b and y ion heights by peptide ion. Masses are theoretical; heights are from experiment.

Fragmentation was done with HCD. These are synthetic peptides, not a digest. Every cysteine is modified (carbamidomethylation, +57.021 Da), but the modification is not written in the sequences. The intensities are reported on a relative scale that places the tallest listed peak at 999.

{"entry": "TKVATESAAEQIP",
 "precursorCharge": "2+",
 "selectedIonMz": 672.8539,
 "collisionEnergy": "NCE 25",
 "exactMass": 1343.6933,
 "mzs": [116.071, 229.155, 230.150, 400.255, 430.230, 486.256, 494.751, 501.303, 558.780, 615.322, 630.346, 717.378, 788.415, 859.452, 988.495, 1115.558, 1116.553, 1229.637],
 "intensities": [908, 250, 91, 114, 23, 23, 204, 68, 840, 613, 91, 23, 114, 182, 204, 45, 999, 726],
 "label": ["y1", "y2", "b2", "b4", "b9 2+", "y4", "b10 2+", "b5", "b11 2+", "b12 2+", "b6", "b7", "b8", "b9", "b10", "y11", "b11", "b12"]}

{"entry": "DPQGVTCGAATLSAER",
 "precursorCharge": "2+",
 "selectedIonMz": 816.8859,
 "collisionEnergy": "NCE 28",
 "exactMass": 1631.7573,
 "mzs": [175.119, 213.087, 304.162, 341.146, 375.199, 398.167, 462.231, 497.235, 518.248, 568.772, 575.315, 598.283, 676.362, 710.846, 747.400, 758.314, 759.372, 815.335, 818.437, 875.458, 886.372, 957.409, 1035.489, 1058.457, 1136.536, 1235.605, 1292.626, 1420.685],
 "intensities": [80, 70, 50, 110, 50, 430, 140, 390, 20, 20, 70, 130, 140, 80, 190, 50, 180, 20, 90, 320, 60, 30, 370, 10, 999, 140, 400, 60],
 "label": ["y1", "b2", "y2", "b3", "y3", "b4", "y4", "b5", "y10 2+", "y11 2+", "y5", "b6", "y6", "y14 2+", "y7", "b7", "y15 2+", "b8", "y8", "y9", "b9", "b10", "y10", "b11", "y11", "y12", "y13", "y14"]}

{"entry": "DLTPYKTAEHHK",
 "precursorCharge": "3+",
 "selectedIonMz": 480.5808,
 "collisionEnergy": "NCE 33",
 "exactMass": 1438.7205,
 "mzs": [147.113, 229.118, 284.172, 330.166, 421.231, 425.730, 507.262, 550.273, 555.788, 606.312, 621.310, 722.358, 850.453, 1013.516],
 "intensities": [740, 637, 190, 138, 138, 121, 241, 121, 999, 844, 155, 276, 224, 103],
 "label": ["y1", "b2", "y2", "b3", "y3", "y7 2+", "y8 2+", "y4", "y9 2+", "y10 2+", "y5", "y6", "y7", "y8"]}

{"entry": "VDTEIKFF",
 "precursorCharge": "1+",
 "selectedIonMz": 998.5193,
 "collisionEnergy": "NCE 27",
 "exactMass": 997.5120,
 "mzs": [215.103, 313.155, 316.150, 441.250, 445.193, 554.334, 558.277, 683.376, 686.372, 784.424, 833.440, 899.451],
 "intensities": [50, 70, 130, 779, 999, 220, 669, 40, 160, 180, 979, 20],
 "label": ["b2", "y2", "b3", "y3", "b4", "y4", "b5", "y5", "b6", "y6", "b7", "y7"]}

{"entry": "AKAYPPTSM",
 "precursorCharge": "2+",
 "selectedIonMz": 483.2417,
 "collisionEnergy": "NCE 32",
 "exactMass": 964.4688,
 "mzs": [150.058, 200.139, 237.090, 266.150, 271.176, 314.676, 338.138, 434.240, 435.191, 531.293, 532.244, 729.393, 816.425],
 "intensities": [490, 150, 460, 30, 80, 20, 50, 250, 260, 140, 999, 120, 70],
 "label": ["y1", "b2", "y2", "b5 2+", "b3", "b6 2+", "y3", "b4", "y4", "b5", "y5", "b7", "b8"]}

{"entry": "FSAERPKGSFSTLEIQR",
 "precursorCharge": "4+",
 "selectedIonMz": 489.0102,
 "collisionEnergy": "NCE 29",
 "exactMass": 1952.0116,
 "mzs": [175.119, 208.634, 235.108, 303.178, 329.698, 416.262, 435.187, 437.233, 480.749, 513.260, 545.304, 554.283, 573.644, 591.289, 597.799, 602.655, 648.323, 658.388, 704.865, 759.436, 769.386, 816.436, 873.458, 960.490],
 "intensities": [130, 40, 140, 200, 50, 549, 10, 10, 30, 30, 999, 50, 10, 100, 70, 10, 220, 190, 40, 30, 50, 20, 20, 30],
 "label": ["y1", "y3 2+", "b2", "y2", "y5 2+", "y3", "b4", "b8 2+", "b9 2+", "b14 3+", "y4", "b10 2+", "y15 3+", "b5", "b11 2+", "y16 3+", "b12 2+", "y5", "b13 2+", "y6", "b14 2+", "b7", "b8", "b9"]}

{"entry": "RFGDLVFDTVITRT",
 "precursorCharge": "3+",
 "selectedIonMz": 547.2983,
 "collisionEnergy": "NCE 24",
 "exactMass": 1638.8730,
 "mzs": [120.066, 245.653, 276.167, 295.187, 344.692, 345.711, 377.214, 418.227, 475.740, 476.225, 476.759, 490.298, 526.264, 575.798, 589.309, 682.864, 688.378, 690.414, 760.915, 805.441, 835.446, 950.473, 952.510, 1051.521, 1150.589],
 "intensities": [30, 20, 70, 30, 70, 30, 230, 80, 60, 70, 50, 999, 200, 20, 290, 20, 779, 200, 110, 210, 110, 130, 130, 130, 40],
 "label": ["y1", "y4 2+", "y2", "y5 2+", "b6 2+", "y6 2+", "y3", "b7 2+", "b8 2+", "b4", "y8 2+", "y4", "b9 2+", "b10 2+", "b5", "b12 2+", "b6", "y6", "b13 2+", "y7", "b7", "b8", "y8", "b9", "b10"]}

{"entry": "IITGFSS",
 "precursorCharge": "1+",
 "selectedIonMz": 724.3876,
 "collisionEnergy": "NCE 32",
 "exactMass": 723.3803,
 "mzs": [193.082, 227.175, 328.223, 340.150, 385.245, 498.219, 532.313, 611.304],
 "intensities": [559, 999, 310, 280, 290, 470, 140, 130],
 "label": ["y2", "b2", "b3", "y3", "b4", "y5", "b5", "y6"]}

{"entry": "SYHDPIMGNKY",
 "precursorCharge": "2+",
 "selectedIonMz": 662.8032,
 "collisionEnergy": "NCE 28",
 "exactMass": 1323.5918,
 "mzs": [182.081, 251.103, 310.176, 388.162, 424.219, 481.241, 503.188, 537.755, 572.266, 600.241, 612.281, 619.287, 713.325, 725.365, 822.418, 844.366, 901.387, 937.445, 1015.430, 1074.504, 1143.525],
 "intensities": [140, 40, 180, 400, 50, 170, 809, 999, 50, 80, 220, 80, 330, 30, 829, 250, 120, 340, 230, 160, 40],
 "label": ["y1", "b2", "y2", "b3", "y3", "y4", "b4", "y9 2+", "b10 2+", "b5", "y5", "y10 2+", "b6", "y6", "y7", "b7", "b8", "y8", "b9", "y9", "b10"]}

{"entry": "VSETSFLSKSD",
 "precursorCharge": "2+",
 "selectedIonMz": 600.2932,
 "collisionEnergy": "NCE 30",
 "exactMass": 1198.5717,
 "mzs": [134.045, 187.108, 221.077, 316.150, 349.172, 417.198, 436.204, 549.288, 696.356, 764.383, 783.388, 884.436, 1013.479, 1100.511],
 "intensities": [110, 809, 420, 140, 450, 180, 999, 759, 669, 70, 679, 789, 599, 759],
 "label": ["y1", "b2", "y2", "b3", "y3", "b4", "y4", "y5", "y6", "b7", "y7", "y8", "y9", "y10"]}

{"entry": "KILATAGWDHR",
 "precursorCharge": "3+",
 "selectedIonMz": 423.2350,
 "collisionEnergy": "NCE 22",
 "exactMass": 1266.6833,
 "mzs": [156.593, 175.119, 214.106, 242.186, 307.146, 312.178, 328.211, 335.656, 355.270, 371.175, 421.250, 421.699, 426.307, 427.205, 457.217, 513.759, 527.355, 547.293, 570.301, 598.392, 613.284, 655.414, 670.306, 741.343, 842.390, 913.427, 956.520],
 "intensities": [110, 80, 60, 80, 180, 380, 20, 440, 50, 210, 20, 250, 90, 380, 340, 999, 170, 20, 539, 90, 200, 180, 390, 140, 110, 130, 40],
 "label": ["y2 2+", "y1", "y3 2+", "b2", "y4 2+", "y2", "b7 2+", "y5 2+", "b3", "y6 2+", "b8 2+", "y7 2+", "b4", "y3", "y8 2+", "y9 2+", "b5", "b10 2+", "y10 2+", "b6", "y4", "b7", "y5", "y6", "y7", "y8", "b9"]}

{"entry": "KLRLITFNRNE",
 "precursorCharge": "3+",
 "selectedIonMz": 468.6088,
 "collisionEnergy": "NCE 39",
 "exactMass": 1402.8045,
 "mzs": [148.060, 199.647, 256.189, 262.103, 312.731, 340.162, 363.255, 398.287, 418.204, 493.811, 511.371, 532.247, 581.820, 624.456, 628.883, 638.362, 679.316, 725.503, 780.363, 872.572, 893.448, 1006.532],
 "intensities": [150, 30, 80, 60, 40, 10, 30, 150, 210, 50, 140, 879, 180, 90, 30, 999, 749, 20, 609, 10, 100, 100],
 "label": ["y1", "b3 2+", "b4 2+", "y2", "b5 2+", "y5 2+", "b6 2+", "b3", "y3", "b8 2+", "b4", "y4", "y9 2+", "b5", "b10 2+", "y10 2+", "y5", "b6", "y6", "b7", "y7", "y8"]}